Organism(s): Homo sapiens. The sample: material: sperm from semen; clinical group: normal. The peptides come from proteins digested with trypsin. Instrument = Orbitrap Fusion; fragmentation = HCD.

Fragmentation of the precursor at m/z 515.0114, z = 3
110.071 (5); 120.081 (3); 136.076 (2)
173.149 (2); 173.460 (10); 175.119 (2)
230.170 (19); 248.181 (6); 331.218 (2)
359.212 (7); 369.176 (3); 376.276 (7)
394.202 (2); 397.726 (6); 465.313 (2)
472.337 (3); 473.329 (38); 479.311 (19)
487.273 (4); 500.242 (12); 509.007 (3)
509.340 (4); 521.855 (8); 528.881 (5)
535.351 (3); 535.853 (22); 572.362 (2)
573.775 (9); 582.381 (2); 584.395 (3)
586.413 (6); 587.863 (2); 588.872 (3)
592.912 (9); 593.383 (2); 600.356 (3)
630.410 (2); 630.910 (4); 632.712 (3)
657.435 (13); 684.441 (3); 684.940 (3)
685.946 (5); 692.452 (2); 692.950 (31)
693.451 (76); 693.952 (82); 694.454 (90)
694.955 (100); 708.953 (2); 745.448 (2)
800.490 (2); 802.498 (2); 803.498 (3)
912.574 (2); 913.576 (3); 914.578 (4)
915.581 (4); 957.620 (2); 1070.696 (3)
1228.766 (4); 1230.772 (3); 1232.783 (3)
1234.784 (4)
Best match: [+229.1629]-Q[+0.9840]K[+229.1629]QIIPK[+229.1629] (medium); else [+229.1629]-Q[+0.9840]QK[+229.1629]IIPK[+229.1629] (very low); else [+229.1629]-EIQLK[+229.1629]PK[+229.1629] (very low)
Neutral mass: 1542.012 Da
Peak assignments under the best match: 230.170 (cleaved tag); 331.218 (a1+); 359.212 (b1+); 376.276 (y1+); 473.329 (y2+); 479.311 (b4++); 509.007 (precursor-H2O+++); 509.340 (precursor-NH3+++); 535.853 (b5++); 584.395 (y6-NH3++); 586.413 (y3+); 592.912 (y6++); 957.620 (b4+); 1070.696 (b5+)